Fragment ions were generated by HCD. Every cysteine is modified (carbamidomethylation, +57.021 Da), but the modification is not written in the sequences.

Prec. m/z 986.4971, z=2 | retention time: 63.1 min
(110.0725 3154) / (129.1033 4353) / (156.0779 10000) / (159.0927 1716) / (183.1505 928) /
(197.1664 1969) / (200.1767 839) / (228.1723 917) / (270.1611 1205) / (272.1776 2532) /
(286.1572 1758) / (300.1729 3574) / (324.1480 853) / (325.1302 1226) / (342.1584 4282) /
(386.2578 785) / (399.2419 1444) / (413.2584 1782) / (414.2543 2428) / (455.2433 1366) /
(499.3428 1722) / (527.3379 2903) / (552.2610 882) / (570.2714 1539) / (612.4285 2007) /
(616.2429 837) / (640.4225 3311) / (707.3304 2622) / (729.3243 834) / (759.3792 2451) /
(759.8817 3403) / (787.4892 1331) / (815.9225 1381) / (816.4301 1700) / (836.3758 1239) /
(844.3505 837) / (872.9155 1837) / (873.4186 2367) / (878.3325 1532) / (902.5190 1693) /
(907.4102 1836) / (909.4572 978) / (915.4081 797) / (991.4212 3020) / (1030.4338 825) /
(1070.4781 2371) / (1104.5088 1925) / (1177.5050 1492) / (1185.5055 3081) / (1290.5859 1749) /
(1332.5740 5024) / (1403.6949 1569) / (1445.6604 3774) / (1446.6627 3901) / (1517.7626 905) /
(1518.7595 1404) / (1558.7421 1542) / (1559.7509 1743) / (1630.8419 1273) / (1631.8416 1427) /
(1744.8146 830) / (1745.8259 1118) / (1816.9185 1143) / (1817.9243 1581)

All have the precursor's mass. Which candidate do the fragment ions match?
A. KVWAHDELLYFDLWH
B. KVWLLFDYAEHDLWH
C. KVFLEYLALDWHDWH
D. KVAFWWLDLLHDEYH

B, i.e. KVWLLFDYAEHDLWH.

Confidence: high
Explained peaks:
mz,ion
156.0779,y1
342.1584,y2
455.2433,y3
570.2714,y4
707.3304,y5
836.3758,y6
907.4102,y7
1070.4781,y8
1185.5055,y9
1332.5740,y10
1445.6604,y11
1558.7421,y12
1744.8146,y13
872.9155,y13 2+
228.1723,b2
414.2543,b3
527.3379,b4
640.4225,b5
787.4892,b6
902.5190,b7
1517.7626,b12
759.3792,b12 2+
1630.8419,b13
815.9225,b13 2+
1816.9185,b14
324.1480,y2-H2O
552.2610,y4-H2O
200.1767,a2
386.2578,a3
499.3428,a4
612.4285,a5
272.1776,internal-WL-CO
286.1572,internal-VW
300.1729,internal-WL
399.2419,internal-VWL
413.2584,internal-WLL
110.0725,H immonium
159.0927,W immonium
759.8817,b12 2+ M+1
816.4301,b13 2+ M+1
873.4186,y13 2+ M+1
1446.6627,y11 M+1
1518.7595,b12 M+1
1559.7509,y12 M+1
1631.8416,b13 M+1
1745.8259,y13 M+1
1817.9243,b14 M+1